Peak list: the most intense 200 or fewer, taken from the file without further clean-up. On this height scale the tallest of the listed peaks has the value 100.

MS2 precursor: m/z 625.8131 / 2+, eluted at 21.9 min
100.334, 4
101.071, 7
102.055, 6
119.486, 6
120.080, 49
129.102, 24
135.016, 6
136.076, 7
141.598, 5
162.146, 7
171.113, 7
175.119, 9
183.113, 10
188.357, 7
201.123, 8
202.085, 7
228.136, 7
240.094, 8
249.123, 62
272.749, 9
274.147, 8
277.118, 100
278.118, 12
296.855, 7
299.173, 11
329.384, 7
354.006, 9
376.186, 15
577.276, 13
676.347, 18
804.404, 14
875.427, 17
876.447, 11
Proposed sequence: FEVAQVEC(+57.02)LR
Probability correct: 0.99
Modified residues: carbamidomethylation on C8
Elemental formula: C54H87N15O17S
Monoisotopic mass: 1249.6125 Da
Bond coverage: 6 of 9
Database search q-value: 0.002
Observed mass: 1249.612 Da
Matched peaks:
175.119,y1
577.276,y4
676.347,y5
804.404,y6
277.118,b2
376.186,b3
249.123,a2
171.113,int VA
228.136,int QV
299.173,int VAQ
101.071,Imm-Q
102.055,Imm-E
120.080,Imm-F

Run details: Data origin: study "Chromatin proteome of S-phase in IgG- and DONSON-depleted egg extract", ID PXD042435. The material is from Xenopus laevis. Sample conditions: material: egg extract replicating chromatin; fraction: band 03. Enzyme used for proteolysis: trypsin. MS instrument: Orbitrap Fusion Lumos.